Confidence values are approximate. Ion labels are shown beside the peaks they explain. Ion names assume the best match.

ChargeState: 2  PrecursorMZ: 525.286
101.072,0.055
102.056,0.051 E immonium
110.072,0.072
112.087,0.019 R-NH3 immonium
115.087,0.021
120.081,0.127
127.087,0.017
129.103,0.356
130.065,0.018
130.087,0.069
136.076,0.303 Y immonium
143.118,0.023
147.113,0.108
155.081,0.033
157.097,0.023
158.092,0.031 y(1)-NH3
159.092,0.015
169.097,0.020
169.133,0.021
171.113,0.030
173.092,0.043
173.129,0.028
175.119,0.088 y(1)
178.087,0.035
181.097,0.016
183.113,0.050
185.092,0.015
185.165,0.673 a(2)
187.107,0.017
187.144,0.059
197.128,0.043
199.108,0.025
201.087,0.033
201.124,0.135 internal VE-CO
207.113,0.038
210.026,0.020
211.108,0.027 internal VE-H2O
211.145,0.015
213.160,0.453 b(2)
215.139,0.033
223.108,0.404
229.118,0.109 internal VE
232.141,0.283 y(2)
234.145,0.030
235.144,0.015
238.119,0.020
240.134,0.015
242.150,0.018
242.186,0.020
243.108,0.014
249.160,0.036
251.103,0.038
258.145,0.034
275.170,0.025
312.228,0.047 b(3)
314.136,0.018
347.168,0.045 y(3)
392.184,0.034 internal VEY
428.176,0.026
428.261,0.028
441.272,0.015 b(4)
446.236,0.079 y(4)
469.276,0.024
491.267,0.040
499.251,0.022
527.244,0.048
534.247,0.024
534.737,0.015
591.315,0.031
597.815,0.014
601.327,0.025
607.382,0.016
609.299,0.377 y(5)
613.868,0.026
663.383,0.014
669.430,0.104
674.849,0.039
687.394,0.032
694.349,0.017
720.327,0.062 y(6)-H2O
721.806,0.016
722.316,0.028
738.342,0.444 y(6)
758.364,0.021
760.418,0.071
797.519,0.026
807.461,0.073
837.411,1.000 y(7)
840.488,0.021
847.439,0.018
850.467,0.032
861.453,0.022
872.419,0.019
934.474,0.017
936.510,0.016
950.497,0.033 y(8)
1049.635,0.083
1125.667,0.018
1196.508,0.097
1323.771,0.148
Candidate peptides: {"VIVEYVDGR": "secure, 99%"}
Modifications: none | Monoisotopic mass: 1048.5553 Da | Explained intensity: 56% | Backbone bonds with an ion: 8 of 8 | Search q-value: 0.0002 | From protein: Ubiquitin thioesterase (Tb05.26K5.710, Q57ZU6) | Location: 220-228 | Organism: Trypanosoma brucei | Precursor neutral mass: 1048.557 Da | Order taken from the database: none

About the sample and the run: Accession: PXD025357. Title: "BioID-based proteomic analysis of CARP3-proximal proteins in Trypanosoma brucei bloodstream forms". Biological source: Trypanosoma brucei. Conditions of this sample: material: cells; time: bloodstream form. Peptides were generated by digestion with trypsin. MS instrument: Q Exactive. Processing: isotope clusters collapsed and converted to charge 1; other peaks left as measured.